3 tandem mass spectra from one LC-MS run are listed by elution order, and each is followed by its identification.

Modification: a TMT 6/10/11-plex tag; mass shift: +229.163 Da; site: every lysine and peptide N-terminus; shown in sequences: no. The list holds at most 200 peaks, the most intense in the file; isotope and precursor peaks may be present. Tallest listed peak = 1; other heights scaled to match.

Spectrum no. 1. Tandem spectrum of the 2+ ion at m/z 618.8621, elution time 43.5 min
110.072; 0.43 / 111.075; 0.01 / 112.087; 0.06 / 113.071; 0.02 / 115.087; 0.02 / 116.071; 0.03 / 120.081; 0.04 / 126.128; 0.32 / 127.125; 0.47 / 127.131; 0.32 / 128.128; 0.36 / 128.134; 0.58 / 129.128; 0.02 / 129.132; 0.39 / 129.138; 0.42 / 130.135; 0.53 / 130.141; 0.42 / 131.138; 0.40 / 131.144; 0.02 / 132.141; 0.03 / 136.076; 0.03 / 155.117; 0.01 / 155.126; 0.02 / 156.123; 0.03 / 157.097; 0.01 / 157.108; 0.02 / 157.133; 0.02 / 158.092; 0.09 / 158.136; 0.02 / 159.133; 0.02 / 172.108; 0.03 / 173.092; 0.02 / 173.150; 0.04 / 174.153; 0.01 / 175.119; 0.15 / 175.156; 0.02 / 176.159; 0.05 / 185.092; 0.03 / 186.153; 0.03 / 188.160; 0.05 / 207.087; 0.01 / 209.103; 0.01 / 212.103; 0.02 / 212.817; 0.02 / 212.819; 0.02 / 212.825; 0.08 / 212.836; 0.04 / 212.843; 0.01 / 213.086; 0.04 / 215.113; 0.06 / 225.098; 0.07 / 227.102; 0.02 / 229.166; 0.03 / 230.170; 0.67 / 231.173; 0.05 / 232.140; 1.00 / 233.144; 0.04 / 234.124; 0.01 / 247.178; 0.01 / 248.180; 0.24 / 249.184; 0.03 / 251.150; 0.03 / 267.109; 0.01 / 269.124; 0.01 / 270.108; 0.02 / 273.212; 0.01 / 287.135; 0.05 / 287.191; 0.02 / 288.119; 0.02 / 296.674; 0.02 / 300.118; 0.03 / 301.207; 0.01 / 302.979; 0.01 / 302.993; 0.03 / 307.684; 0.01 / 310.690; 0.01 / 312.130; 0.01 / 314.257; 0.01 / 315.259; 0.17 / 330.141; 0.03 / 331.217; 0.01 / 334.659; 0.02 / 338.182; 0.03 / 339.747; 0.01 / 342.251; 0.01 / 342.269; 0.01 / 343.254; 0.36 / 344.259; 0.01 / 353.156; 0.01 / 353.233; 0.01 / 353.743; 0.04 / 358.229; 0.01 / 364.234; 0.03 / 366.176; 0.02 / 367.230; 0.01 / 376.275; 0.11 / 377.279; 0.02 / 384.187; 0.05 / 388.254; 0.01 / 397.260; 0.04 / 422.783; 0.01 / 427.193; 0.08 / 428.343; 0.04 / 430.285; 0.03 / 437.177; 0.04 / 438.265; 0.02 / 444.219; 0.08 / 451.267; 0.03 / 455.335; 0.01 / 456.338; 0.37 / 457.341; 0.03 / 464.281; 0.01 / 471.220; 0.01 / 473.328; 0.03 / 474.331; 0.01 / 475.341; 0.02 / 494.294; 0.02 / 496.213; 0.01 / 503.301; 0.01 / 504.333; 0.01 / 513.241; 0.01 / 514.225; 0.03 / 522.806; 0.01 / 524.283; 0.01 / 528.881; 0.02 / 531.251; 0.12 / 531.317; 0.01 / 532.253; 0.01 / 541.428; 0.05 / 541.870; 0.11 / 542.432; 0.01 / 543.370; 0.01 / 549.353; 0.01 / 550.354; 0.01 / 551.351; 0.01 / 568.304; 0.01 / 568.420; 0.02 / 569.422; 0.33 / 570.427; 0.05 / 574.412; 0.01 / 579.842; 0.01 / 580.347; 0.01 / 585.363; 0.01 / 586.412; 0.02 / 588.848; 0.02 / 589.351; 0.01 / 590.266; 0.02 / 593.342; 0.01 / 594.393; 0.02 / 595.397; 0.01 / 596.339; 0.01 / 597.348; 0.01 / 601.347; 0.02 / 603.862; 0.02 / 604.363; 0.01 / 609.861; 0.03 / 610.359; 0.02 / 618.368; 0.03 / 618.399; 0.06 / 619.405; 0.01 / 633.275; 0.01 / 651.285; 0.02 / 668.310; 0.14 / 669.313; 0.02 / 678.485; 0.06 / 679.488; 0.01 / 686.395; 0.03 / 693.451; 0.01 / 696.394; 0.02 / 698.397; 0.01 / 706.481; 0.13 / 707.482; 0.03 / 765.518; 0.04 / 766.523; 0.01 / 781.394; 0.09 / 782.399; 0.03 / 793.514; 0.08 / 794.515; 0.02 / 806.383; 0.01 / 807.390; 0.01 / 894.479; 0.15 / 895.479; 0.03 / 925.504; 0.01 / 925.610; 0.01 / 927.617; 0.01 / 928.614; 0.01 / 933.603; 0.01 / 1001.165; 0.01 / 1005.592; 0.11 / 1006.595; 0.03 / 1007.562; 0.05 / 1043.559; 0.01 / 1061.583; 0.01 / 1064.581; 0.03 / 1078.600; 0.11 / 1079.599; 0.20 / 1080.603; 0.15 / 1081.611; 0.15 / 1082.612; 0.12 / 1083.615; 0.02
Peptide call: LLLHSPDGR (prob. 0.99)
Ions assigned: 110.072 -> imm. H, 111.075 -> imm. H iso1, 112.087 -> imm. R-NH3, 126.128 -> tag reporter, 127.125 -> tag reporter, 127.131 -> tag reporter, 128.128 -> tag reporter, 128.134 -> tag reporter, 129.128 -> tag reporter, 129.132 -> tag reporter, 129.138 -> tag reporter, 130.135 -> tag reporter, 130.141 -> tag reporter, 131.138 -> tag reporter, 131.144 -> tag reporter, 132.141 -> tag reporter iso1, 157.097 -> int SP-CO, 157.108 -> y1-H2O, 158.092 -> y1-NH3, 175.119 -> y1, 185.092 -> int SP, 207.087 -> int HS-H2O, 213.086 -> int PD, 215.113 -> y2-NH3, 225.098 -> int HS, 230.170 -> cleaved tag, 231.173 -> cleaved tag iso1, 232.140 -> y2, 233.144 -> y2 iso1, 251.150 -> int LH, 270.108 -> int PDG, 300.118 -> int SPD, 315.259 -> a1, 330.141 -> y3-NH3, 334.659 -> y6^2, 338.182 -> int LHS, 343.254 -> b1, 344.259 -> b1 iso1, 353.743 -> b4^2, 364.234 -> int LLH, 388.254 -> b5-H2O^2, 397.260 -> b5^2, 427.193 -> y4-NH3, 428.343 -> a2, 437.177 -> int HSPD, 444.219 -> y4, 451.267 -> int LLHS, 456.338 -> b2, 457.341 -> b2 iso1, 494.294 -> b7-H2O^2, 503.301 -> b7^2, 513.241 -> y5-H2O, 514.225 -> y5-NH3, 522.806 -> b8-H2O^2, 531.251 -> y5, 532.253 -> y5 iso1, 541.428 -> a3, 542.432 -> a3 iso1, 569.422 -> b3, 570.427 -> b3 iso1, 609.861 -> parent-H2O^2, 610.359 -> parent-H2O^2 iso1, 651.285 -> y6-NH3, 668.310 -> y6, 669.313 -> y6 iso1, 678.485 -> a4, 679.488 -> a4 iso1, 706.481 -> b4, 707.482 -> b4 iso1, 765.518 -> a5, 766.523 -> a5 iso1, 781.394 -> y7, 782.399 -> y7 iso1, 793.514 -> b5, 794.515 -> b5 iso1, 894.479 -> y8, 895.479 -> y8 iso1, 1005.592 -> b7, 1006.595 -> b7 iso1

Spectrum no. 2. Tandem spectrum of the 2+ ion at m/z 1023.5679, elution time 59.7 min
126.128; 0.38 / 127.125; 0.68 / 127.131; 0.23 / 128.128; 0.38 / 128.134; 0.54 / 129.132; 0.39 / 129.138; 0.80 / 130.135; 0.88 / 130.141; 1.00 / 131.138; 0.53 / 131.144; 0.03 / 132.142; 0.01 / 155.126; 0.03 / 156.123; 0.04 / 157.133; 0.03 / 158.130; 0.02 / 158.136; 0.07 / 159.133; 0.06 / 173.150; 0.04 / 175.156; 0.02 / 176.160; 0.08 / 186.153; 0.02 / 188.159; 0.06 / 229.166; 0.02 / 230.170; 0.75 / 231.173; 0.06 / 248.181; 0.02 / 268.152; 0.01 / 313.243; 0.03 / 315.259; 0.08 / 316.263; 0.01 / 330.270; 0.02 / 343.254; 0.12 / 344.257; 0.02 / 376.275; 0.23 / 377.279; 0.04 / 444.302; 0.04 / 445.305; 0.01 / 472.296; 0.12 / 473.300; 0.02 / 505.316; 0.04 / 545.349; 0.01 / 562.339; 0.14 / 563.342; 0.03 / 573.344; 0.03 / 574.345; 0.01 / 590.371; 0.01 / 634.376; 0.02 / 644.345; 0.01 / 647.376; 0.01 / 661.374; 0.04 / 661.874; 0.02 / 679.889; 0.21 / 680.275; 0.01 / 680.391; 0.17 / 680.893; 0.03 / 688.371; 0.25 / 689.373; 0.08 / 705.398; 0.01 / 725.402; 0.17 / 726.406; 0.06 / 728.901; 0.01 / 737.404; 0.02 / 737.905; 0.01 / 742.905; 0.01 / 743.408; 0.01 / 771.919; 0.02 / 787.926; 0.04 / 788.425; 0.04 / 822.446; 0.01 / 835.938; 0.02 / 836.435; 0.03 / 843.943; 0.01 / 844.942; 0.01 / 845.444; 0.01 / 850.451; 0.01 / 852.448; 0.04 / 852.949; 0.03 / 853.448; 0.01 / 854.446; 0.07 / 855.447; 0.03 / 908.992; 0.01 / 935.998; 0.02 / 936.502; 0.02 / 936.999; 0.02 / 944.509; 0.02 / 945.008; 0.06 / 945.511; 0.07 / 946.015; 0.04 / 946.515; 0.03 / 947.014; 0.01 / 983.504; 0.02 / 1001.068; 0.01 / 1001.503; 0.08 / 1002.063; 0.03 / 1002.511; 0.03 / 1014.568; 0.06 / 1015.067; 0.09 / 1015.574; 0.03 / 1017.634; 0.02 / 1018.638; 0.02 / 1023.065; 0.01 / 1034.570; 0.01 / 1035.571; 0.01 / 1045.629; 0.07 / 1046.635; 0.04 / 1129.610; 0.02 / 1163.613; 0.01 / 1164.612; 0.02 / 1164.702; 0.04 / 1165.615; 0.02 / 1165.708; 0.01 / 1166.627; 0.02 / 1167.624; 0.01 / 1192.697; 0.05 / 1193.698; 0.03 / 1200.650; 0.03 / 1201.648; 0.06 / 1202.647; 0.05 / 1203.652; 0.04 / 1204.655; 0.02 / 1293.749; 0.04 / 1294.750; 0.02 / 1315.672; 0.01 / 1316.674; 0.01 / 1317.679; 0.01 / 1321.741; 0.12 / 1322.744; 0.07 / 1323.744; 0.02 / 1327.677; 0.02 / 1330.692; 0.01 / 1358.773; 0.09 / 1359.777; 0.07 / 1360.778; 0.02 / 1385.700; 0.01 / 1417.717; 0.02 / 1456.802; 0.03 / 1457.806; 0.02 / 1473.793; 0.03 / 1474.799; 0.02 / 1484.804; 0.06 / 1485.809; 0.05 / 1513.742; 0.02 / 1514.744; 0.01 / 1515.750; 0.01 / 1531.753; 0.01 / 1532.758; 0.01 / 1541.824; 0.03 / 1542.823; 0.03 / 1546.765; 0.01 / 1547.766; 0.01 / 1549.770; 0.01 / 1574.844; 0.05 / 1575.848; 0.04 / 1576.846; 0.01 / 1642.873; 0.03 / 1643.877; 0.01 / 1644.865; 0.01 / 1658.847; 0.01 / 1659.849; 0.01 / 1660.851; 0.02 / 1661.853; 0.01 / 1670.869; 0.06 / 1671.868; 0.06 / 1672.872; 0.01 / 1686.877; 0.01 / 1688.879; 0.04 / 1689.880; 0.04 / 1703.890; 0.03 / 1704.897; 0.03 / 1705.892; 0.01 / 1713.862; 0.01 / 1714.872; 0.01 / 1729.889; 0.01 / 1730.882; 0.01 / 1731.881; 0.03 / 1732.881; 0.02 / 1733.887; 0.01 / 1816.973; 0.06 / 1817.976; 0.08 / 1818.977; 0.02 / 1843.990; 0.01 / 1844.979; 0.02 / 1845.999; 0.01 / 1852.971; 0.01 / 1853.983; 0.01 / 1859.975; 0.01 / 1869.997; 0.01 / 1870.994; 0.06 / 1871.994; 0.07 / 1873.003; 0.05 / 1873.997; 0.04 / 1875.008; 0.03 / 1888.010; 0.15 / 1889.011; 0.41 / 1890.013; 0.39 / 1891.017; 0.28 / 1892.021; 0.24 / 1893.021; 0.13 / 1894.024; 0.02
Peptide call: LETDKFEYGEK (prob. 0.99)
Ions assigned: 126.128 -> tag reporter, 127.125 -> tag reporter, 127.131 -> tag reporter, 128.128 -> tag reporter, 128.134 -> tag reporter, 129.132 -> tag reporter, 129.138 -> tag reporter, 130.135 -> tag reporter, 130.141 -> tag reporter, 131.138 -> tag reporter, 131.144 -> tag reporter, 132.142 -> tag reporter iso1, 230.170 -> cleaved tag, 231.173 -> cleaved tag iso1, 315.259 -> a1, 316.263 -> a1 iso1, 343.254 -> b1, 344.257 -> b1 iso1, 376.275 -> y1, 377.279 -> y1 iso1, 444.302 -> a2, 445.305 -> a2 iso1, 472.296 -> b2, 473.300 -> b2 iso1, 505.316 -> y2, 545.349 -> a3, 562.339 -> y3, 563.342 -> y3 iso1, 573.344 -> b3, 574.345 -> b3 iso1, 634.376 -> int KFE, 661.374 -> b7^2, 661.874 -> b7^2 iso1, 679.889 -> y7^2, 680.391 -> y7^2 iso1, 680.893 -> y7^2 iso2, 688.371 -> b4, 689.373 -> b4 iso1, 725.402 -> y4, 726.406 -> y4 iso1, 737.404 -> y8^2, 737.905 -> y8^2 iso1, 742.905 -> b8^2, 743.408 -> b8^2 iso1, 787.926 -> y9^2, 788.425 -> y9^2 iso1, 835.938 -> b10^2, 836.435 -> y5-H2O, 843.943 -> y10-NH3^2, 852.448 -> y10^2, 852.949 -> y10^2 iso1, 853.448 -> y10^2 iso2, 854.446 -> y5, 855.447 -> y5 iso1, 983.504 -> y6-H2O, 1014.568 -> parent-H2O^2, 1015.067 -> parent-NH3^2, 1015.574 -> parent-NH3^2 iso1, 1017.634 -> a5, 1018.638 -> a5 iso1, 1045.629 -> b5, 1046.635 -> b5 iso1, 1164.702 -> a6, 1165.708 -> a6 iso1, 1192.697 -> b6, 1193.698 -> b6 iso1, 1293.749 -> a7, 1294.750 -> a7 iso1, 1321.741 -> b7, 1322.744 -> b7 iso1, 1323.744 -> b7 iso2, 1358.773 -> y7, 1359.777 -> y7 iso1, 1360.778 -> y7 iso2, 1456.802 -> a8, 1457.806 -> a8 iso1, 1473.793 -> y8, 1474.799 -> y8 iso1, 1484.804 -> b8, 1485.809 -> b8 iso1, 1541.824 -> b9, 1542.823 -> b9 iso1, 1574.844 -> y9, 1575.848 -> y9 iso1, 1576.846 -> y9 iso2, 1642.873 -> a10, 1643.877 -> a10 iso1, 1670.869 -> b10, 1671.868 -> b10 iso1, 1672.872 -> b10 iso2, 1703.890 -> y10, 1704.897 -> y10 iso1, 1705.892 -> y10 iso2

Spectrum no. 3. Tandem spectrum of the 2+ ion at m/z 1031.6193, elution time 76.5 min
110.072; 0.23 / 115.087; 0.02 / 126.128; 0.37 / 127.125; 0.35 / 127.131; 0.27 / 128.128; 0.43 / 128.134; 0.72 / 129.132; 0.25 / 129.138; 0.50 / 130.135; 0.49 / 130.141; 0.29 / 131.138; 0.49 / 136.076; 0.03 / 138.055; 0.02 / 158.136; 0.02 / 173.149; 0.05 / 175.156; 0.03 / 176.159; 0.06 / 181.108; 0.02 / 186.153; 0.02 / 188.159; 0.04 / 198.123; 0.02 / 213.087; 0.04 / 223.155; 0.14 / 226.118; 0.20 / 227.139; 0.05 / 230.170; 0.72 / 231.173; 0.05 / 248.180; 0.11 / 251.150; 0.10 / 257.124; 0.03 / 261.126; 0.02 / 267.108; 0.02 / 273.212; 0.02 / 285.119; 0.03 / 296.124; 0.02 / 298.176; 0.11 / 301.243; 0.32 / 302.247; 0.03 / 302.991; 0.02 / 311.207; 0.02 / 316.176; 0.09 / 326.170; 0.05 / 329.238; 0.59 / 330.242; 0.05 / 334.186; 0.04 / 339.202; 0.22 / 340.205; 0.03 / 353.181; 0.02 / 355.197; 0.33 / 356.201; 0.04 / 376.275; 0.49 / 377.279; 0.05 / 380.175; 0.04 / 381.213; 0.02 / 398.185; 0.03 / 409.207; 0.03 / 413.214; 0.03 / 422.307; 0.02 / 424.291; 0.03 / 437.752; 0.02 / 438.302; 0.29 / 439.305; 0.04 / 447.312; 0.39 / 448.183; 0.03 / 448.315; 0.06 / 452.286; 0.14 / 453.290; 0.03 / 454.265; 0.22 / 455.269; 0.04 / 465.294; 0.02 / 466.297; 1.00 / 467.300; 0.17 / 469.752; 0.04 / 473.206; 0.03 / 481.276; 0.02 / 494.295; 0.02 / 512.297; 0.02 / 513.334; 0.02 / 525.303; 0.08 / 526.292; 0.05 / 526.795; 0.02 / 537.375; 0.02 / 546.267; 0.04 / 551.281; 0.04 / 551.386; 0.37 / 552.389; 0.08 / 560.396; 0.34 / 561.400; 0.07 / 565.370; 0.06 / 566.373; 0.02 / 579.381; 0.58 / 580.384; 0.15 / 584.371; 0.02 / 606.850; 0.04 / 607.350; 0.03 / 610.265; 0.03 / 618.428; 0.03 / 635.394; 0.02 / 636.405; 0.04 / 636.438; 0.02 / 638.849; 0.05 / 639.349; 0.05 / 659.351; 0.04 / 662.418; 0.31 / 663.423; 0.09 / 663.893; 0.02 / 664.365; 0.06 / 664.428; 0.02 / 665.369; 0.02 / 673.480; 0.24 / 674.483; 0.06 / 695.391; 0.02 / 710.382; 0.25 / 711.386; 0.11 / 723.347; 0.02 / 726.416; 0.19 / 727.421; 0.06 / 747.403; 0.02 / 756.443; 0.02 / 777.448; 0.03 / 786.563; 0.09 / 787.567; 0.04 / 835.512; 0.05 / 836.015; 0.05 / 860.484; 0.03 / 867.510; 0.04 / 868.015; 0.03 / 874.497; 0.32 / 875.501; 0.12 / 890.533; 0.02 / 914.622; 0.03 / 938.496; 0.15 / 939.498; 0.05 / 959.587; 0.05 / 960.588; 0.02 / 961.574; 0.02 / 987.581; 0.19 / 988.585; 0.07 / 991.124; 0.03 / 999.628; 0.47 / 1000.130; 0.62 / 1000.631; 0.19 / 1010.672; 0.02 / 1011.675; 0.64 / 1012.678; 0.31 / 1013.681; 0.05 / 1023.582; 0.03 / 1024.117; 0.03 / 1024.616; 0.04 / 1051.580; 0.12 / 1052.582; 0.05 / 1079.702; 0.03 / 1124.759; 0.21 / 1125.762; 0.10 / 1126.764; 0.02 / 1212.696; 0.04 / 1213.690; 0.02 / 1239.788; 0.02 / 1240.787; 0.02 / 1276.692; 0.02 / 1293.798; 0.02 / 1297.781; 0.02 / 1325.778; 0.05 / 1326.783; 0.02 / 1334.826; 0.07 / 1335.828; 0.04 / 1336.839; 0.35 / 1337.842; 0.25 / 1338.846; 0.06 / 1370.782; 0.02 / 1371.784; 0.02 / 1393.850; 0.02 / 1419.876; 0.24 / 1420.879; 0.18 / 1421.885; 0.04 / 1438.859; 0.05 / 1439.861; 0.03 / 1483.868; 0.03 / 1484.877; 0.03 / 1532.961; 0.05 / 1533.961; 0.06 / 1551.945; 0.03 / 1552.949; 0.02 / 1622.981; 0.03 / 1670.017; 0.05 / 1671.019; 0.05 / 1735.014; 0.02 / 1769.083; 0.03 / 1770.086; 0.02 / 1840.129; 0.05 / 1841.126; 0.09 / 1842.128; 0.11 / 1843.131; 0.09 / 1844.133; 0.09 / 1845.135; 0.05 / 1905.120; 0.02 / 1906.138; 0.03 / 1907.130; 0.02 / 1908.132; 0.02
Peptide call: VHIM[Oxidation]PDIPQIILAK (prob. 0.99)
Ions assigned: 110.072 -> imm. H, 126.128 -> tag reporter, 127.125 -> tag reporter, 127.131 -> tag reporter, 128.128 -> tag reporter, 128.134 -> tag reporter, 129.132 -> tag reporter, 129.138 -> tag reporter, 130.135 -> tag reporter, 130.141 -> tag reporter, 131.138 -> tag reporter, 198.123 -> int PQ-CO, 213.087 -> int PD, 223.155 -> int HI-CO, 226.118 -> int PQ, 230.170 -> cleaved tag, 231.173 -> cleaved tag iso1, 251.150 -> int HI, 261.126 -> int IM[Oxidation], 301.243 -> a1, 302.247 -> a1 iso1, 326.170 -> int PDI, 329.238 -> b1, 330.242 -> b1 iso1, 339.202 -> int IPQ, 340.205 -> int IPQ iso1, 376.275 -> y1, 377.279 -> y1 iso1, 398.185 -> int HIM[Oxidation], 438.302 -> a2, 439.305 -> a2 iso1, 447.312 -> y2, 448.315 -> y2 iso1, 452.286 -> int IPQI, 453.290 -> int IPQI iso1, 466.297 -> b2, 467.300 -> b2 iso1, 473.206 -> int IM[Oxidation]PD, 526.292 -> b7^2, 526.795 -> b7^2 iso1, 551.281 -> int PDIPQ, 551.386 -> a3, 552.389 -> a3 iso1, 560.396 -> y3, 561.400 -> y3 iso1, 565.370 -> int PQIIL, 566.373 -> int PQIIL iso1, 579.381 -> b3, 580.384 -> b3 iso1, 636.405 -> int PQIILA, 638.849 -> b9^2, 639.349 -> b9^2 iso1, 662.418 -> b4-CH4SO, 663.423 -> b4-CH4SO iso1, 664.365 -> int PDIPQI, 664.428 -> b4-CH4SO iso2, 665.369 -> int PDIPQI iso1, 673.480 -> y4, 674.483 -> y4 iso1, 695.391 -> b10^2, 726.416 -> b4, 727.421 -> b4 iso1, 786.563 -> y5, 787.567 -> y5 iso1, 835.512 -> y13-CH4SO^2, 836.015 -> y13-CH4SO^2 iso1, 867.510 -> y13^2, 868.015 -> y13^2 iso1, 874.497 -> b6-CH4SO, 875.501 -> b6-CH4SO iso1, 914.622 -> y6, 938.496 -> b6, 939.498 -> b6 iso1, 987.581 -> b7-CH4SO, 988.585 -> b7-CH4SO iso1, 999.628 -> parent-CH4SO^2, 1000.130 -> parent-CH4SO^2 iso1, 1000.631 -> parent-CH4SO^2 iso2, 1011.675 -> y7, 1012.678 -> y7 iso1, 1013.681 -> y7 iso2, 1023.582 -> a7, 1051.580 -> b7, 1052.582 -> b7 iso1, 1124.759 -> y8, 1125.762 -> y8 iso1, 1126.764 -> y8 iso2, 1212.696 -> b9-CH4SO, 1213.690 -> b9-CH4SO iso1, 1239.788 -> y9, 1240.787 -> y9 iso1, 1276.692 -> b9, 1325.778 -> b10-CH4SO, 1326.783 -> b10-CH4SO iso1, 1336.839 -> y10, 1337.842 -> y10 iso1, 1338.846 -> y10 iso2, 1419.876 -> y11-CH4SO, 1420.879 -> y11-CH4SO iso1, 1421.885 -> y11-CH4SO iso2, 1438.859 -> b11-CH4SO, 1439.861 -> b11-CH4SO iso1, 1483.868 -> y11, 1484.877 -> y11 iso1, 1532.961 -> y12-CH4SO, 1533.961 -> y12-CH4SO iso1, 1551.945 -> b12-CH4SO, 1552.949 -> b12-CH4SO iso1, 1622.981 -> b13-CH4SO, 1670.017 -> y13-CH4SO, 1671.019 -> y13-CH4SO iso1

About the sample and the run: The biological source of the sample is Equus caballus. Experimental condition: strain: Warmblood; material: gluteus medius muscle; mixed groups: myofibrillar myopathy and control horses in one TMT10 set; extract: RIPA buffer protein extract, tryptic peptides. Protease for the digest: trypsin. Measurements were performed with Q Exactive HF as the instrument.